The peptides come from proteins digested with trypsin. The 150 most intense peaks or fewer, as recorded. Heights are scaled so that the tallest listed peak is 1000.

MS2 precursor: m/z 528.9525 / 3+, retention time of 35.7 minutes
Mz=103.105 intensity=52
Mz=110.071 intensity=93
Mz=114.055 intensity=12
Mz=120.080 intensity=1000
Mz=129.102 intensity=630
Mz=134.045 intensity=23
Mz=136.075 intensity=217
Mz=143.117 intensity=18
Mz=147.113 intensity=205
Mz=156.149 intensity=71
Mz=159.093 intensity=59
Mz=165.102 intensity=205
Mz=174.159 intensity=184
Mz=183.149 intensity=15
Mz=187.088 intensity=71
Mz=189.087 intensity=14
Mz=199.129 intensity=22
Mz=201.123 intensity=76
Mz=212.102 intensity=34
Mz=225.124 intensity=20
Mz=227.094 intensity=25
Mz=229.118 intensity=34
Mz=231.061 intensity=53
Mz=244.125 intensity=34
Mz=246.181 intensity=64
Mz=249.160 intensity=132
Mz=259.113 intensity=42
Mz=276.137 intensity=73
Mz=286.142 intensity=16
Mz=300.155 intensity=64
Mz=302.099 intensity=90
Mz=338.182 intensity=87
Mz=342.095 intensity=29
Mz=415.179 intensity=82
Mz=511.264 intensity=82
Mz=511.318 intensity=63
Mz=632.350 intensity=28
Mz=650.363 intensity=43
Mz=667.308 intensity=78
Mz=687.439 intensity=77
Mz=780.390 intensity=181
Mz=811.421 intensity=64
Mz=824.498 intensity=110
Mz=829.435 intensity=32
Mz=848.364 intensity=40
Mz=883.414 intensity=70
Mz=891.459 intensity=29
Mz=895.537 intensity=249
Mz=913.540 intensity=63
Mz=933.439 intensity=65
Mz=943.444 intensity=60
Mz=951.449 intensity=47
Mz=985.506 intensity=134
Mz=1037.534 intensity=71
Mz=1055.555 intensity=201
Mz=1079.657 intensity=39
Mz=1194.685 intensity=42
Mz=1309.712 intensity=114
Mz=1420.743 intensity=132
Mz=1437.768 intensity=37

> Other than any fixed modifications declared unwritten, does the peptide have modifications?
No, there is none to report.

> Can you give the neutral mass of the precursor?
In daltons, 1583.836, from (m/z − 1.00728) × 3.

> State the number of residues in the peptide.
The peptide is 14 residues long.

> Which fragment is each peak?
147.113 y1 +K, 246.181 y2 +V, 687.439 y6, 824.498 y7 +H, 895.537 y8 +A, 1079.657 y10 +AI, 1194.685 y11 +D, 1309.712 y12 +D, 1437.768 y13 +Q, 276.137 b2 +FQ, 129.102 y1-H2O, 300.155 int. DAI, 302.099 int. DDA, 415.179 int. DDAI, 110.071 H immonium, 120.080 F immonium

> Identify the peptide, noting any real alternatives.
- FQDDAIAHNLTLVK (prob. 0.99)

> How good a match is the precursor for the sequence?
Calculation gives m/z 528.9509, hence an error of +3.1 ppm.

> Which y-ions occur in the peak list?
y1, y2, y6, y7, y8, y10, y11, y12 and y13.

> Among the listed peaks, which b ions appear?
b2.